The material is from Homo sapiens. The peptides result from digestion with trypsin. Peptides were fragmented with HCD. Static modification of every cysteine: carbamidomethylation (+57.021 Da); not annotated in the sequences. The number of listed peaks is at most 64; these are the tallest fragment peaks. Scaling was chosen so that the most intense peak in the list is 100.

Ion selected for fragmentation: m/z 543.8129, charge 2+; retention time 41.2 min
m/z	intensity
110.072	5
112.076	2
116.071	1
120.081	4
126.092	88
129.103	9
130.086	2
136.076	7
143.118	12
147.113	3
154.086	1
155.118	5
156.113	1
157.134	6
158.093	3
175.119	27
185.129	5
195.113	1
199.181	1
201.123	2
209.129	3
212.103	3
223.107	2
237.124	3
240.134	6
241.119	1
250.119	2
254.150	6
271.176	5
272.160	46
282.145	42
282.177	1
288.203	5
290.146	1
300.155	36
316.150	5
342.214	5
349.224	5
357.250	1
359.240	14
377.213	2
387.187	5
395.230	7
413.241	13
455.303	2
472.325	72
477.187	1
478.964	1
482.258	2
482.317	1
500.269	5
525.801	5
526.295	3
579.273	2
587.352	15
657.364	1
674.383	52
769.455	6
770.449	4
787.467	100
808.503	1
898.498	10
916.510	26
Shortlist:
1) [+42.0106]-KELSDIALR, probability 98%
Mods: acetylation on the N-terminus | Elemental formula: C47H83N13O16 | Mass error: +2.9 ppm | Explained intensity: 74% | Bond coverage: 8 of 8 | Species: Homo sapiens | Precursor neutral mass: 1085.611 Da | Stretches of unproven order: none
Assigned peaks:
* 175.119 = y1
* 288.203 = y2
* 359.240 = y3
* 472.325 = y4
* 587.352 = y5
* 674.383 = y6
* 787.467 = y7
* 916.510 = y8
* 300.155 = b2
* 413.241 = b3
* 500.269 = b4
* 158.093 = y1-NH3
* 271.176 = y2-NH3
* 342.214 = y3-NH3
* 769.455 = y7-H2O
* 898.498 = y8-H2O
* 282.145 = b2-H2O
* 395.230 = b3-H2O
* 482.258 = b4-H2O
* 143.118 = a1
* 272.160 = a2
* 157.134 = internal-IA-CO
* 185.129 = internal-IA
* 201.123 = internal-LS
* 316.150 = internal-LSD
* 387.187 = internal-SDIA